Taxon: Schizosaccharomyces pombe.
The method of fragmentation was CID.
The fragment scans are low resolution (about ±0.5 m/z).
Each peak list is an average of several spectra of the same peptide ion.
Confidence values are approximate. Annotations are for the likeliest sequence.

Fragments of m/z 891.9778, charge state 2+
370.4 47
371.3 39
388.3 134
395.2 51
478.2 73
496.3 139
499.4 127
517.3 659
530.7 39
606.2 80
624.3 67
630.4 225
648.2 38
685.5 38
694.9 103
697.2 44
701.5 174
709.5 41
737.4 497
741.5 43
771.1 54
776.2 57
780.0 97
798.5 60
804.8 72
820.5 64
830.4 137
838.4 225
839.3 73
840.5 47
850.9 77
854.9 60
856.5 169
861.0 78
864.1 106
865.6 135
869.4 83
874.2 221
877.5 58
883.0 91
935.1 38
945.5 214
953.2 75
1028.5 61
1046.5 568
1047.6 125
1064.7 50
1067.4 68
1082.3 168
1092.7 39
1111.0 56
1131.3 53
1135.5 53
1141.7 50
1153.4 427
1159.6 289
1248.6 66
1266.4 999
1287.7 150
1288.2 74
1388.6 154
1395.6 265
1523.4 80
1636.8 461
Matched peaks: 388.3 = y3; 517.3 = y4; 630.4 = y5; 701.5 = y6; 830.4 = y7; 945.5 = y8; 1046.5 = y9; 1159.6 = y10; 1287.7 = y11; 1388.6 = y12; 694.9 = y12²⁺; 780.0 = y14²⁺; 395.2 = b4; 496.3 = b5; 624.3 = b6; 737.4 = b7; 838.4 = b8; 1153.4 = b11; 1395.6 = b13; 1636.8 = b15; 1028.5 = y9-H2O; 1141.7 = y10-H2O; 478.2 = b5-H2O; 606.2 = b6-H2O; 820.5 = b8-H2O; 1135.5 = b11-H2O; 1248.6 = b12-H2O; 709.5 = a7; 883.0 = p-H2O²⁺; 839.3 = b8 M+1; 1047.6 = y9 M+1
Putative peptide: Q(pyro)LGLTQITDEAIEQLK
Confidence: 99%
Theoretical neutral mass: 1781.9411 Da
From protein: Adenylosuccinate lyase (ade8, O60105)
Position in protein: 46-61
Species: Schizosaccharomyces pombe
Residues whose order the peaks leave open: Q1-L2, G3-L4, Q14-L15